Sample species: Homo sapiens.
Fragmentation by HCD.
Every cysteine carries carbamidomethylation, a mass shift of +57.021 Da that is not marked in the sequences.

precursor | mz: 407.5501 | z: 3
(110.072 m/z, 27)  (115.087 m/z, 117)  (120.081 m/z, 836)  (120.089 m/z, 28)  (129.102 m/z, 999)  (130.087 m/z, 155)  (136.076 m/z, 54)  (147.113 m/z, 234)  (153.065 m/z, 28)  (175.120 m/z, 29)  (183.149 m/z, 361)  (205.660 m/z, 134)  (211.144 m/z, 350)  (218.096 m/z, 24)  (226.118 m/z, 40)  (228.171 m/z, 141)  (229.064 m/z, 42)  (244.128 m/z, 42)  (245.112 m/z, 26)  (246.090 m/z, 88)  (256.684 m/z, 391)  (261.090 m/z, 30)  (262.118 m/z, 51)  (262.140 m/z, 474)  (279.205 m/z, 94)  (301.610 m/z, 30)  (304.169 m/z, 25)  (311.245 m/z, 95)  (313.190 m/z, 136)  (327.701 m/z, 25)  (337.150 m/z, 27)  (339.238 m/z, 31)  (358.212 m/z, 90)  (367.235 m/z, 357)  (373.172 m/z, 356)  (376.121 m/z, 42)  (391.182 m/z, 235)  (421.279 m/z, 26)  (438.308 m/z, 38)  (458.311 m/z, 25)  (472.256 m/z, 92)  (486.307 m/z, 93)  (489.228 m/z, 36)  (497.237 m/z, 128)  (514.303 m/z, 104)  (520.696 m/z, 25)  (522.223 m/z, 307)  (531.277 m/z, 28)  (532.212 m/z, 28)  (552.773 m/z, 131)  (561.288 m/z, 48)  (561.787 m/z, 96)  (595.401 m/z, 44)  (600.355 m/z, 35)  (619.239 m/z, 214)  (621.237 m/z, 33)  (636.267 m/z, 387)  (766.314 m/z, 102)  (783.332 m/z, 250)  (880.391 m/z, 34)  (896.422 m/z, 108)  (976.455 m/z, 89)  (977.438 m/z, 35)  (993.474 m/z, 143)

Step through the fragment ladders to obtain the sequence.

The precursor appears at m/z 407.5501 with charge 3+; its neutral mass is 1219.628 Da.

y series read C-terminus first; origin at water plus a proton (19.018):
y1 147.113: +128.095 = K
y2 262.140: +115.027 = D
y3 391.182: +129.042 = E
y4 522.223: +131.041 = M
y5 636.267: +114.044 = N
y6 783.332: +147.065 = F
y7 896.422: +113.090 = L/I
y8 993.474: +97.052 = P
Whole peptide (MH+) minus the last y ion: 227.16 = a gap (could be K + V, in either order)

Reading from the N-terminal end, the b series starts at a proton (1.007):
b2 228.171: +227.164 = a gap (could be K + V, in either order)
b4 438.308: +210.137 = a gap (could be L/I + P, in either order)

Combined: {227.164}PLFNMEDK. These steps give only the mass of each gap. Read L as L or I.

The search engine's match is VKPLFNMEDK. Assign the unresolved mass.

VK accounts for the 227.164 gap (calc. 227.163).
Whole peptide: calculated 1219.627 Da, measured 1219.628.

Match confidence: very high
Fragment assignments: y1-H2O+ 129.102, Imm-F 120.081, y2+ 262.140, y5+ 636.267, y3-H2O+ 373.172, b2-NH3+ 211.144, y4+ 522.223, y6+ 783.332, y3+ 391.182, y1+ 147.113, y5-NH3+ 619.239, y1-NH3+ 130.087, y8+ 993.474, b2+ 228.171, y9-NH3++ 552.773, y8++ 497.237, y7+ 896.422, y6-NH3+ 766.314, internal-KPLF 486.307, internal-PLFN 472.256, internal-PLF 358.212, y8-NH3+ 976.455, internal-NM 246.090, internal-FN 262.118, y9++ 561.288, y2-H2O+ 244.128, internal-MED 376.121, b4+ 438.308, internal-KPL 339.238, internal-ME 261.090, b4-NH3+ 421.279, y2-NH3+ 245.112, internal-NM-CO 218.096